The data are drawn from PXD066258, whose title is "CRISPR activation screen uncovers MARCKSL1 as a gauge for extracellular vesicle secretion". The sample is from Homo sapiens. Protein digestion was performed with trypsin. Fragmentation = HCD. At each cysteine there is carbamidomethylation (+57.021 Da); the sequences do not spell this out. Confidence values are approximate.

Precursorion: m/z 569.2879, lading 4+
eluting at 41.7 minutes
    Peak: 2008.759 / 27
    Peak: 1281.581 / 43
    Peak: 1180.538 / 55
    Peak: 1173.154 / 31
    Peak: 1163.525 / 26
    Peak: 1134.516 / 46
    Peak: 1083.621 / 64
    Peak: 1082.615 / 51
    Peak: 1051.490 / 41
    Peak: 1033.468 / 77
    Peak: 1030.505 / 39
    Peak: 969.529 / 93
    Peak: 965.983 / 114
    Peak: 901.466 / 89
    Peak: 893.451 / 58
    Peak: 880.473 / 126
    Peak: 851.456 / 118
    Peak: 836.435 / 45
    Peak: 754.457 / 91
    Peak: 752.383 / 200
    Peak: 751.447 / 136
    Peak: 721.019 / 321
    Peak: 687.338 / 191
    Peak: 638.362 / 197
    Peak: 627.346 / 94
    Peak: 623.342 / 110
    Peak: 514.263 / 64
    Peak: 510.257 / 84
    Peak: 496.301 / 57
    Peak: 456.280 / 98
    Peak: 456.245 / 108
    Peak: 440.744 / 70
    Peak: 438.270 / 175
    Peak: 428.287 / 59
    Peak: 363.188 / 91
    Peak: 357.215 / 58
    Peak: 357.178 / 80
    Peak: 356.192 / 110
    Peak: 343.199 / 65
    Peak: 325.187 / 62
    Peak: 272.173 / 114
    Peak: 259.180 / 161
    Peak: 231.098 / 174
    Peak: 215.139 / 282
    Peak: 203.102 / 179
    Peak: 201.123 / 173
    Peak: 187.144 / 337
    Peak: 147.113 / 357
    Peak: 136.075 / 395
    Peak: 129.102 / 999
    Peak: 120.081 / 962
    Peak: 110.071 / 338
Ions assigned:
y(1)-H2O: 129.10
immonium F: 120.08
y(1): 147.11
a(2): 187.14
y(18) 3+: 721.02
b(2): 215.14
y(6): 752.38
y(17) 3+: 687.34
internal TE-CO: 203.10
internal TE: 231.10
internal LS: 201.12
y(7): 880.47
y(16) 2+: 965.98
y(5): 623.34
y(3): 363.19
y(15) 2+: 901.47
y(4): 510.26
y(7) 2+: 440.74
y(17) 2+: 1030.51
Sequence: LTEEGERMLSTFKELFSEK (99%)
Modifications: none | Molecular formula: C100H160N24O34S | Theoretical neutral mass: 2273.1249 Da | Precursor mass error: -1.1 ppm | Share of listed intensity explained: 60% | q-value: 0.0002 | Protein match: Gem-associated protein 5 (GEMIN5, Q8TEQ6) | Species: Homo sapiens | Observed mass: 2273.122 Da